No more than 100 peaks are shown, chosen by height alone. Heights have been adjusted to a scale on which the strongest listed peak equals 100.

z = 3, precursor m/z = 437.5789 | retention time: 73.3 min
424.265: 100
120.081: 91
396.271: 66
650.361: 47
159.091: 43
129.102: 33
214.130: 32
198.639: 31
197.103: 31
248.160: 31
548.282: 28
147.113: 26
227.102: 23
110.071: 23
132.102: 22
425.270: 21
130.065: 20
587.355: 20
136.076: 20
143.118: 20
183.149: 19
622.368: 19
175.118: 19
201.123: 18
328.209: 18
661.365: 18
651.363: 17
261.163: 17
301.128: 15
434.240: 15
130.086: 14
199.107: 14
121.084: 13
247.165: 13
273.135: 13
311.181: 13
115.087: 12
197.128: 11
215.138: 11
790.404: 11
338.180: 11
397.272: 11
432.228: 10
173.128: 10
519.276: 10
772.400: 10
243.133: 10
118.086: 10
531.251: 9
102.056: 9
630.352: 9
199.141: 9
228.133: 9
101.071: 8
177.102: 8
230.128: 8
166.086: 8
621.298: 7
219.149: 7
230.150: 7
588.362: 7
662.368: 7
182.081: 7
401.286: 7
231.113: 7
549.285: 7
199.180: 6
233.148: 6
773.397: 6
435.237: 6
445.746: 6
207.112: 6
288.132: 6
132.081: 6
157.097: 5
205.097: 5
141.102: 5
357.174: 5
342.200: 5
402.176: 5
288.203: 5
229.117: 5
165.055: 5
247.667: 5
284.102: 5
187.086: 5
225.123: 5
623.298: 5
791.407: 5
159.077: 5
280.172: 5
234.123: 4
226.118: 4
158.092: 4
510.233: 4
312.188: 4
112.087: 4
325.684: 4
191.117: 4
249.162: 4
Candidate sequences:
1. GRPIPEINWTK, confident, 99%
Molecular formula: C60H95N17O16
Precursor mass error: +0.5 ppm
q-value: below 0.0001
Organism: Danio rerio
Precursor neutral mass: 1309.715 Da
Order taken from the database: G1-R2
Marked peaks:
mz,ion
147.11,y(1) +K
248.16,y(2) +T
434.24,y(3) +W
548.28,y(4) +N
661.37,y(5) +I
790.40,y(6) +E
214.13,b(2) +GR
311.18,b(3) +P
424.27,b(4) +I
261.16,b(5)^2 +P
650.36,b(6) +E
325.68,b(6)^2
129.10,y(1)-H2O
130.09,y(1)-NH3
230.15,y(2)-H2O
531.25,y(4)-NH3
772.40,y(6)-H2O
197.10,b(2)-NH3
396.27,a(4)
622.37,a(6)
357.17,int EIN
402.18,int NWT
102.06,imm E
112.09,imm R-NH3
159.09,imm W
249.16,y(2)+i
397.27,a(4)+i
425.27,b(4)+i
549.29,y(4)+i
651.36,b(6)+i
662.37,y(5)+i
773.40,y(6)-H2O+i
791.41,y(6)+i

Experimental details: Taxon: Danio rerio. Conditions of this sample: material: whole larvae; time: 6 days post fertilization. Peptides were generated by digestion with trypsin. The mass spectrometer used for acquisition was Q Exactive.